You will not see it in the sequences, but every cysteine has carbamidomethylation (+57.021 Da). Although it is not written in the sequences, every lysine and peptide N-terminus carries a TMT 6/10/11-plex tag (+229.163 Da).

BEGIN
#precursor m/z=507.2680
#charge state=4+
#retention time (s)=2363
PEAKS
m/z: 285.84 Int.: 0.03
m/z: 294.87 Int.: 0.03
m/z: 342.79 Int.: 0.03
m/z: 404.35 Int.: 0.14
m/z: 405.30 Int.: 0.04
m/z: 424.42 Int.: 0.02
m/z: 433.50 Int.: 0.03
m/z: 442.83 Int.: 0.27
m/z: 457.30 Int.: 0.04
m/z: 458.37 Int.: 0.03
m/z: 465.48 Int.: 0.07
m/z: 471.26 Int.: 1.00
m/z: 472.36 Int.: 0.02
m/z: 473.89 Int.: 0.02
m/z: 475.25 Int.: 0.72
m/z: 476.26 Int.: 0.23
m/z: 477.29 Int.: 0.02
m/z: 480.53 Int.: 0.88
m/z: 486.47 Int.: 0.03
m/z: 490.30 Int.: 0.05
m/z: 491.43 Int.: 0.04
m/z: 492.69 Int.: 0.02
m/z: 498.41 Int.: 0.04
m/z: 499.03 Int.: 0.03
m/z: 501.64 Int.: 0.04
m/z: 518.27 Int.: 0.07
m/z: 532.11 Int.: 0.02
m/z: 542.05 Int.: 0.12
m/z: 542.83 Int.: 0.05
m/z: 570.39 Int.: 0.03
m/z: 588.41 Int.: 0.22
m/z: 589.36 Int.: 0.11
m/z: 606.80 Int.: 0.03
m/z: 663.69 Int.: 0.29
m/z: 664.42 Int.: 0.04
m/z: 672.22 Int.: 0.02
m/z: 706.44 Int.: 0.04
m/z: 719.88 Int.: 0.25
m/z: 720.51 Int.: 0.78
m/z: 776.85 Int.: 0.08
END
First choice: MEGHYVHAGNIIATQR
Confidence in the match: very high, 99%
Lower-ranked matches: none close
Mods: only the fixed ones; Mass error: +0.6 ppm; Explained intensity: 51%; From protein: Large ribosomal subunit protein bL27m (MRPL27, Q9P0M9); Position in protein: 56-71
Labelled peaks: 404.35 is y3, 405.30 is y3 M+1, 457.30 is y4-H2O, 475.25 is y4, 476.26 is y4 M+1, 480.53 is b11^3, 490.30 is b2, 542.05 is b13^3 or b7^2, 570.39 is y5-H2O, 588.41 is y5, 663.69 is b10^2 or y12-NH3^2, 719.88 is b11^2, 776.85 is b12^2

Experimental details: The sample material stems from Homo sapiens. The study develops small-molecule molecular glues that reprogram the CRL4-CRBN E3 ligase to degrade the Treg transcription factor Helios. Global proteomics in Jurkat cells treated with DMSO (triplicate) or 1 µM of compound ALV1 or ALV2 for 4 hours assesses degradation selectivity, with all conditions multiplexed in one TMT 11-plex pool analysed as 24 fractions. Sample conditions: run type: fraction series; strain: Jurkat; material: cells; health: T-cell acute lymphoblastic leukemia cell line; time: 4 hours; tmt channels: vehicle (DMSO) x3, ALV1 1 µM, ALV2 1 µM; fraction: 15. The sample was digested using trypsin. Instrument: Orbitrap Fusion Lumos, CID. Expect fragment mass errors of up to 0.5 m/z.